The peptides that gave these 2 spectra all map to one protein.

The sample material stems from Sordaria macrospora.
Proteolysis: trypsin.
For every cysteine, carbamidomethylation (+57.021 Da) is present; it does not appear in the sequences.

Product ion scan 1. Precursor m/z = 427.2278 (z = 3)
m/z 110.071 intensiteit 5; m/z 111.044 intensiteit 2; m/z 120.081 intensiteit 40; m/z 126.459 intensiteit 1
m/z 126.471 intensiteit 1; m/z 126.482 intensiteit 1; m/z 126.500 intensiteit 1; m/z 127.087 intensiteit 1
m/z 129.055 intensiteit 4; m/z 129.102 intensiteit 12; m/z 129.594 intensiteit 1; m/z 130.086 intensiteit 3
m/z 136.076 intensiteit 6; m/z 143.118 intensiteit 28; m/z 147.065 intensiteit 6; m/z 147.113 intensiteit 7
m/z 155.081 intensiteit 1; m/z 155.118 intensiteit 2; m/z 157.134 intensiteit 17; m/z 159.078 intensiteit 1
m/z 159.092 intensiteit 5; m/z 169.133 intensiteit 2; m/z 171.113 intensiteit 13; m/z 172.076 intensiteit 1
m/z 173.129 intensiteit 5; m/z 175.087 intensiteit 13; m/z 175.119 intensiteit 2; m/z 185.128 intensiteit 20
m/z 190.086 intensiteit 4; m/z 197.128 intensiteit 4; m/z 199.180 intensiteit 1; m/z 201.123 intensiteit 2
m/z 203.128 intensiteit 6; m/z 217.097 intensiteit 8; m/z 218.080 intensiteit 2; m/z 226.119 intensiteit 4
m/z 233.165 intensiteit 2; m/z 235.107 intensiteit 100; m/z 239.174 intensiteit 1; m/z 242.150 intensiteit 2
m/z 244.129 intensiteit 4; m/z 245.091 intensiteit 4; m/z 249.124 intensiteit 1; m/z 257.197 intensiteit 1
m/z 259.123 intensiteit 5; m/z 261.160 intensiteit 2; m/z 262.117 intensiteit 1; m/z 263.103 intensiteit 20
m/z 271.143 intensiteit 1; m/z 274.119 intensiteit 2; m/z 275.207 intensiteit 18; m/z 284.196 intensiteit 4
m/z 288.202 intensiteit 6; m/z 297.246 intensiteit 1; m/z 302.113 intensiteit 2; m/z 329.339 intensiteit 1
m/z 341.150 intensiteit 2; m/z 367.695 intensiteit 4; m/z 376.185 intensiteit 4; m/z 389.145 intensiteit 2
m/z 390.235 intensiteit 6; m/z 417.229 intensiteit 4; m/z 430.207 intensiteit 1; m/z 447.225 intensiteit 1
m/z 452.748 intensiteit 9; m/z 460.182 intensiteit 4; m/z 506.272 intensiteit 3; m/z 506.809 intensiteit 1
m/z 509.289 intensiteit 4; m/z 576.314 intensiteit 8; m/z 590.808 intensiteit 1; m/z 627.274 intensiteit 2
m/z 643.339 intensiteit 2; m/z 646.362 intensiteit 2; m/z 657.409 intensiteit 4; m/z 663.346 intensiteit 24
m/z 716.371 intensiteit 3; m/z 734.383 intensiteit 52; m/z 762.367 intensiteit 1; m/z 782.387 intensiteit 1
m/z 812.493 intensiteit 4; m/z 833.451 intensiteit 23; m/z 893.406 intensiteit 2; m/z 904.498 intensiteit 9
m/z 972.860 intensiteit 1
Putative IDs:
  DFLAVASWDKK [99%]
What each peak is:
| m/z | ion |
|---|---|
| 235.107 | a2 |
| 734.383 | y6 |
| 120.081 | F immonium |
| 143.118 | int AV-CO |
| 663.346 | y5 |
| 833.451 | y7 |
| 185.128 | int LA |
| 263.103 | b2 |
| 275.207 | y2 |
| 157.134 | int LA-CO |
| 171.113 | int AV |
| 129.102 | y1-H2O |
| 452.748 | y8++ |
| 576.314 | y4 |
| 147.113 | y1 |
| 390.235 | y3 |
| 159.092 | W immonium |
| 509.289 | y9++ |
| 244.129 | int DK |
| 460.182 | int ASWD |
| 417.229 | y7++ |
| 367.695 | y6++ |
| 376.185 | b3 |
| 245.091 | b2-H2O |
| 284.196 | int LAV |
| 130.086 | y1-NH3 |
| 716.371 | y6-H2O |
| 389.145 | int SWD |
| 302.113 | int WD |
| 274.119 | int SW |
| 242.150 | int AVA |
| 233.165 | int FL-CO |
| 261.160 | int FL |
| 159.078 | int AS |
| 129.594 | y2-NH3++ |
| 257.197 | y2-H2O |
| 430.207 | int WDK |
| 447.225 | b4 |

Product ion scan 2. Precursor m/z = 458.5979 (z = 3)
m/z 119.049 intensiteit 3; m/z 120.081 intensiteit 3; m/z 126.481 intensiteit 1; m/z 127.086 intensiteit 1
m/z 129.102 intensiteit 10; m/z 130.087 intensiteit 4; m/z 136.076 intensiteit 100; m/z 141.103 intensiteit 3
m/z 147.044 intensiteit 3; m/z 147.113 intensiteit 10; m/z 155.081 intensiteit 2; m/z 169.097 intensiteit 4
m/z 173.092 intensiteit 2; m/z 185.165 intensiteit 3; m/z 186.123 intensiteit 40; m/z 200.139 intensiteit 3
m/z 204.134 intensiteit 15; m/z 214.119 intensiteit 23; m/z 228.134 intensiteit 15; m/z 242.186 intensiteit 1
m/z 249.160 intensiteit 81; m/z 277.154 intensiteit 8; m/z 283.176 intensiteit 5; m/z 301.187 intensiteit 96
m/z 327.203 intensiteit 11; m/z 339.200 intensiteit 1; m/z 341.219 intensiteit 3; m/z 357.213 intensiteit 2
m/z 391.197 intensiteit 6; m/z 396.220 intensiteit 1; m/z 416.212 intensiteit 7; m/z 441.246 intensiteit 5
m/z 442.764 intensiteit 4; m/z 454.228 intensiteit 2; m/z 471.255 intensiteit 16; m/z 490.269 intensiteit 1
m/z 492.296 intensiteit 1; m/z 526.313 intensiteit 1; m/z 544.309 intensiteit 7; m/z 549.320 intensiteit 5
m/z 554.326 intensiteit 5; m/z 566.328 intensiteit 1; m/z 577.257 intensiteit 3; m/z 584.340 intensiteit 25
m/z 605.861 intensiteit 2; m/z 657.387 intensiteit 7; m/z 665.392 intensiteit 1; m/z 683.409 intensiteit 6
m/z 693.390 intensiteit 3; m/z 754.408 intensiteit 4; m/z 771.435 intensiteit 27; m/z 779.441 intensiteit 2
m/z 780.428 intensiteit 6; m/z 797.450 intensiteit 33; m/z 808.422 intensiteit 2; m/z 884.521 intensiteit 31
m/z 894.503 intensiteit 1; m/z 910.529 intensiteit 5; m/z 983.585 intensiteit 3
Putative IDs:
  YINVINLKDPGK [99%]
What each peak is:
| m/z | ion |
|---|---|
| 136.076 | Y immonium |
| 301.187 | y3 |
| 249.160 | a2 |
| 186.123 | y2-H2O |
| 884.521 | y8 |
| 771.435 | y7 |
| 214.119 | int NV |
| 471.255 | int NLKD |
| 204.134 | y2 |
| 228.134 | int IN |
| 327.203 | int INV |
| 147.113 | y1 |
| 129.102 | y1-H2O |
| 277.154 | b2 |
| 544.309 | y5 |
| 657.387 | y6 |
| 416.212 | y4 |
| 391.197 | b3 |
| 549.320 | y10++ |
| 441.246 | int NVIN |
| 283.176 | y3-H2O |
| 754.408 | y7-NH3 |
| 130.087 | y1-NH3 |
| 442.764 | y8++ |
| 983.585 | y9 |
| 341.219 | int INL |
| 200.139 | int IN-CO |
| 155.081 | int PG |
| 357.213 | int LKD |
| 605.861 | y11++ |
| 127.086 | int PG-CO |
| 492.296 | y9++ |
| 242.186 | int LK |
| 490.269 | b4 |

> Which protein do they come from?
Poly(A)+ RNA export protein (SMACR_05598, A0A8S8ZHL0).

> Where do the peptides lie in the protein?
DFLAVASWDKK (47-57), YINVINLKDPGK (183-194).

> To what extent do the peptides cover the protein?
6% of the protein: 23 of 357 residues.